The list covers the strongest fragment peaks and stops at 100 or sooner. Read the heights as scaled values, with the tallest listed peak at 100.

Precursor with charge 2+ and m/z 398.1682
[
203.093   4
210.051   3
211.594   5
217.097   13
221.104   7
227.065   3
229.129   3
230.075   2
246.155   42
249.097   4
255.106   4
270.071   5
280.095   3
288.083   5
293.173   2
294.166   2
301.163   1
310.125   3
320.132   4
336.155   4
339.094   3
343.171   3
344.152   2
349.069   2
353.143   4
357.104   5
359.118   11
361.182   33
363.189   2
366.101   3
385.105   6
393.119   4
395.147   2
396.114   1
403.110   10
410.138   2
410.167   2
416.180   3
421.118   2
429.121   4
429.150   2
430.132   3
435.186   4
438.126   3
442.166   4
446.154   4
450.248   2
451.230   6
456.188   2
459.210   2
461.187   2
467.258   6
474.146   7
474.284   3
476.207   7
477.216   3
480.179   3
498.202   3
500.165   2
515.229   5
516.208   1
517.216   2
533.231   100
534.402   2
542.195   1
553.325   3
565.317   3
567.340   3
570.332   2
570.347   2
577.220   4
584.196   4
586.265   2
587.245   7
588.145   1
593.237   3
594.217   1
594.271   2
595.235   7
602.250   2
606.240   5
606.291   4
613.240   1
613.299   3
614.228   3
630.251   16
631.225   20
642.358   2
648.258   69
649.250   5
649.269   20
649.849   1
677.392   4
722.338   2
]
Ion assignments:
246.16,y2 +AR
361.18,y3 +D
476.21,y4 +D
533.23,y5 +G
648.26,y6 +D
229.13,y2-NH3
343.17,y3-H2O
344.15,y3-NH3
516.21,y5-NH3
630.25,y6-H2O
631.23,y6-NH3
288.08,internal DGD
359.12,internal GDDA
403.11,internal DGDD
Leading candidate: FDGDDAR
P(correct): 0.99
Modified residues: none
Formula: C32H46N10O14
Monoisotopic mass: 794.3195 Da
Error: +3.0 ppm
Backbone bonds with an ion: 5 of 6
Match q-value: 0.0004
From protein: Thioredoxin reductase (CCNA_03013, A0A0H3CAI8)
Residues: 54-60
Taxon: Caulobacter vibrioides
Neutral mass: 794.322 Da

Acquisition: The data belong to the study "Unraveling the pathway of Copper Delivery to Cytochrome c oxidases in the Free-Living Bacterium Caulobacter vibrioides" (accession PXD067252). The sample was obtained from Caulobacter vibrioides NA1000. Proteolysis: trypsin. Instrument for these spectra: timsTOF Pro.